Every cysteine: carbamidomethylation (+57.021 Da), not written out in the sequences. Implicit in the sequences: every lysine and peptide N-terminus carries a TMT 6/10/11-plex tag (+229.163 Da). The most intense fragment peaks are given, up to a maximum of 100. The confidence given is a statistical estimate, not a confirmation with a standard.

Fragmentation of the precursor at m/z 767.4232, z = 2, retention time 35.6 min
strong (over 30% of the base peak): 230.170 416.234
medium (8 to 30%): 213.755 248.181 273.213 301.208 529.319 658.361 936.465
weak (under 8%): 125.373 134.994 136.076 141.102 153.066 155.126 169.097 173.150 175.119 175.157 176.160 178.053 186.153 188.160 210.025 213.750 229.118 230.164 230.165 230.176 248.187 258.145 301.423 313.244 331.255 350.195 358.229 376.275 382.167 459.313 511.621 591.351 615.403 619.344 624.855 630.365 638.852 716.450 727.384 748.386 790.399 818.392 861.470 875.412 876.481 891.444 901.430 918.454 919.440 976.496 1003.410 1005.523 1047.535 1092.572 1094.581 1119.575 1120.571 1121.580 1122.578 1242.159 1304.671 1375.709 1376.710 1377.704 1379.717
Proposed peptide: ADLECTKPAA 99%
Mods: only the fixed ones
Elemental formula: C60[13C]8H114N14[15N]2O21S
Monoisotopic mass: 1532.8274 Da
Share of listed intensity explained: 58%
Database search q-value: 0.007
Organism: Mus musculus
Specificity: one end was not made by the enzyme
Order not shown by the fragments: P8-A10
Ion assignments:
ion	m/z
y3+	258.145
y4+	615.403
y5+	716.450
y6+	876.481
y7+	1005.523
b1+	301.208
b2+	416.234
b3+	529.319
b4+	658.361
b5+	818.392
b6+	919.440
b7++	638.852
b6-H2O+	901.430
a1+	273.213
a4+	630.365
a5+	790.399
a6+	891.444
int CTK	619.344
int ECTK	748.386
tag ion	230.170

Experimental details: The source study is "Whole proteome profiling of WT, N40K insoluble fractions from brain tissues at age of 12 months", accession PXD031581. The sample derives from Mus musculus. Sample conditions: run type: fraction series; material: hippocampus; time: 12 months of age; extract: RIPA-insoluble fraction (8 M urea, 2% SDS); tmt mix: wild type and N40K transgenic; fraction: 34. Proteolysis was carried out with trypsin. The fragmentation method was HCD, and the measurements were made on Q Exactive HF.